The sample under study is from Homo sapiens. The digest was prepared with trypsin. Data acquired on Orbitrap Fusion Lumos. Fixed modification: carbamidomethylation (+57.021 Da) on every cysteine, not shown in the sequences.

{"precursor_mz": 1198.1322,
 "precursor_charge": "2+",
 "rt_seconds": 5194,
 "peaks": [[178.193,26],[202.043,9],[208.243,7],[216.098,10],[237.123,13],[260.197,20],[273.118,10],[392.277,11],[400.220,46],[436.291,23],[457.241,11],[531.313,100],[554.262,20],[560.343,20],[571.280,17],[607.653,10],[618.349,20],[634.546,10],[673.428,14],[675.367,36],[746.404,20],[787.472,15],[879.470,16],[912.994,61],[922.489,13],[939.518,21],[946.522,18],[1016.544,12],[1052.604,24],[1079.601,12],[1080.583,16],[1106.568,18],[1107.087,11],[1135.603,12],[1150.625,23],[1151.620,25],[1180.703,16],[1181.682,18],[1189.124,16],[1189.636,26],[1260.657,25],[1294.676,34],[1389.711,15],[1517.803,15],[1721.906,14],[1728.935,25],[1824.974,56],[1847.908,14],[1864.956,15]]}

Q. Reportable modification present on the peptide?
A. The answer is no.

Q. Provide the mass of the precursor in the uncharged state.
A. The value is 2394.250 Da, the product of (m/z − 1.00728) and 2.

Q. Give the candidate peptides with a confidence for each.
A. LASQGNPPLKEWQSLAGSPSSKL
ID confidence: very strong, 99%

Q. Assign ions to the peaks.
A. 216.098 [internal SQ], 260.197 [y_2], 273.118 [internal SQG], 400.220 [b_4], 436.291 [internal PPLK], 457.241 [b_5], 531.313 [y_5], 554.262 [b_6-NH3], 571.280 [b_6], 618.349 [y_6], 675.367 [y_7], 746.404 [y_8], 912.994 [y_17++], 946.522 [y_10], 1135.603 [b_11], 1189.124 [prec-H2O++], 1189.636 [prec-NH3++], 1260.657 [y_12], 1389.711 [y_13], 1517.803 [y_14], 1824.974 [y_17], 1847.908 [b_18-NH3], 1864.956 [b_18]